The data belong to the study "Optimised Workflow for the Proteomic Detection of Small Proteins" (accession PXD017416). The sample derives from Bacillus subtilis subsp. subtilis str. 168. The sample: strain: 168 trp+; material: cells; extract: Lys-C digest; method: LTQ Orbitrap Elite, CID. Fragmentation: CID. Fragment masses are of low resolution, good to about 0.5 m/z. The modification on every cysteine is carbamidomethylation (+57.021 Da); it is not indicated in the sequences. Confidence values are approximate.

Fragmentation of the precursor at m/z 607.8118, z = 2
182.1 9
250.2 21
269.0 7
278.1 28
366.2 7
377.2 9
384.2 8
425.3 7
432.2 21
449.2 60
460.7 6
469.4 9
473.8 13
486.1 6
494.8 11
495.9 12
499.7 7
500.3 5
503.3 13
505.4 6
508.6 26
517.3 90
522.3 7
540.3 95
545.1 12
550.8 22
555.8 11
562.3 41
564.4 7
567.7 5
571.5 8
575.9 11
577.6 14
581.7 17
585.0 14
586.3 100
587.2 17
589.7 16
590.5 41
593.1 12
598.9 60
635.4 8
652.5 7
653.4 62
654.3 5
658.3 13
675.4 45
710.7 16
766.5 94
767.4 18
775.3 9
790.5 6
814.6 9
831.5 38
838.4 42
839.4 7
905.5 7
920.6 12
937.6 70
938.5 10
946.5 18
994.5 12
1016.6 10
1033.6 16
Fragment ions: 182.1 y1 | 269.0 y2 | 384.2 y3 | 540.3 y4 | 653.4 y5 | 766.5 y6 | 937.6 y7 | 469.4 y7++ | 550.8 y8++ | 278.1 b2 | 449.2 b3 | 562.3 b4 | 675.4 b5 | 831.5 b6 | 946.5 b7 | 473.8 b7++ | 1033.6 b8 | 517.3 b8++ | 366.2 y3-H2O | 522.3 y4-H2O | 635.4 y5-H2O | 432.2 b3-NH3 | 658.3 b5-NH3 | 814.6 b6-NH3 | 1016.6 b8-NH3 | 250.2 a2 | 598.9 precursor-H2O++ | 654.3 y5 13C | 767.4 y6 13C | 938.5 y7 13C
What it could be:
#1 NYK(+43.01)IIRDSY (0.90)
Mods: carbamylation on K3
Mass error: -0.1 ppm
Explained intensity: 64%
Source protein: Uncharacterized protein YkvS (ykvS, O31684)
Order not fixed by the main ion series: none